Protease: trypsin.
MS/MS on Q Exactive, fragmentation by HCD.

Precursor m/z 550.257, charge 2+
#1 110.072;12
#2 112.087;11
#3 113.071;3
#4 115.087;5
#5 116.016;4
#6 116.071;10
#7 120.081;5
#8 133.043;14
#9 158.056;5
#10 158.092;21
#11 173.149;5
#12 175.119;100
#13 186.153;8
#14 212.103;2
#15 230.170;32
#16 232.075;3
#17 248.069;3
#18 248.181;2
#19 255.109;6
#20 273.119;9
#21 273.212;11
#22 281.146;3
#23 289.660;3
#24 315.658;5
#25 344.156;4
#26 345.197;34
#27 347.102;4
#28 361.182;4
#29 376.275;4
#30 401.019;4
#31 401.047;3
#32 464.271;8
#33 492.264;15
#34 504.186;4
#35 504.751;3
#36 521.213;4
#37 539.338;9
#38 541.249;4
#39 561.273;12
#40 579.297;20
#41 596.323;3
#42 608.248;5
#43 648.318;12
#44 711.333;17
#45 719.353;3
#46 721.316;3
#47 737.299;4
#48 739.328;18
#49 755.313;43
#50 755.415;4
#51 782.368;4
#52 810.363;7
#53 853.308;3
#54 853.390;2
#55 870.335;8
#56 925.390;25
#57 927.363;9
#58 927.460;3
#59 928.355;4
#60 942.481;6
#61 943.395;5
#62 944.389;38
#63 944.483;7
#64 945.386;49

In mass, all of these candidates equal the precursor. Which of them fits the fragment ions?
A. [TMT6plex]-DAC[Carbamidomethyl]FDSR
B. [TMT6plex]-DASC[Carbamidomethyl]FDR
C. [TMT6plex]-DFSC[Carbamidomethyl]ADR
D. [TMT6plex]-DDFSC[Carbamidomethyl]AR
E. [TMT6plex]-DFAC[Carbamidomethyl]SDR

C
The matched b and y ions number 4 for A, 5 for B, 11 for C, 4 for D and 7 for E.

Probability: 99%
Identified fragments:
112.087  imm R-NH3
120.081  imm F
133.043  imm C(cam)
158.092  y1-NH3
175.119  y1
230.170  whole tag
232.075  int(C[Carbamidomethyl]A)
248.069  int(SC[Carbamidomethyl])
273.119  y2-NH3
344.156  y3-NH3
345.197  b1
347.102  int(C[Carbamidomethyl]AD)
361.182  y3
464.271  a2
492.264  b2
504.186  y4-NH3
521.213  y4
541.249  parent-H2O++
579.297  b3
608.248  y5
711.333  a4
721.316  b4-H2O
737.299  y6-H2O
739.328  b4
755.313  y6
782.368  a5
810.363  b5
925.390  b6